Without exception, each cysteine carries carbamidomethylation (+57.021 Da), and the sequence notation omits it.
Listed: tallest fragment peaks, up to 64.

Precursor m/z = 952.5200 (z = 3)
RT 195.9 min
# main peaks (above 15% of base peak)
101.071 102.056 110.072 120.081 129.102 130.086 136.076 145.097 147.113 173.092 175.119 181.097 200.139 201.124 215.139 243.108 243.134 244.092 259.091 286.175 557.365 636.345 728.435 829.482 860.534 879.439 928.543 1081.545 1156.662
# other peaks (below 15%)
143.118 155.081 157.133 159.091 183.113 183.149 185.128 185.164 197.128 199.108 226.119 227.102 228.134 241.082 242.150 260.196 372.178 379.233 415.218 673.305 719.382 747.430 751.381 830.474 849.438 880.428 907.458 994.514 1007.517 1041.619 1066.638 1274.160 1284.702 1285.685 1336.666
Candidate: TALEEEIKSKVDQVQDIVTGNPTVIK with an M+1 precursor, 90%
Modifications: none; Formula: C124H212N32O44; Share of listed intensity explained: 45%; Source protein: Ras GTPase-activating-like protein IQGAP2 (IQGAP2, Q13576); Species: Homo sapiens; Order not shown by the fragments: T1-A2, I7-V14, G20-N21, P22-V24
Peaks accounted for:
ion	m/z
imm(Q)	101.071
imm(E)	102.056
y1-H2O+	129.102
y1-NH3+	130.086
a2+	145.097
y1+	147.113
b2-H2O+	155.081
b2+	173.092
y2+	260.196
b3+	286.175
internal LEE	372.178
b4+	415.218
y5+	557.365
b6+	673.305
y7+	728.435
y14-H2O++	747.430
y8+	829.482
b16++	907.458
y9+	928.543
y10+	1041.619
y11+	1156.662
y12+	1284.702

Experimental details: The sample was obtained from Homo sapiens. Sample details: material: peripheral blood mononuclear cells; treatment: inflammatory stimulation plus dexamethasone; extract: cytoplasmic proteins. The peptides come from proteins digested with trypsin. The fragments were produced by HCD.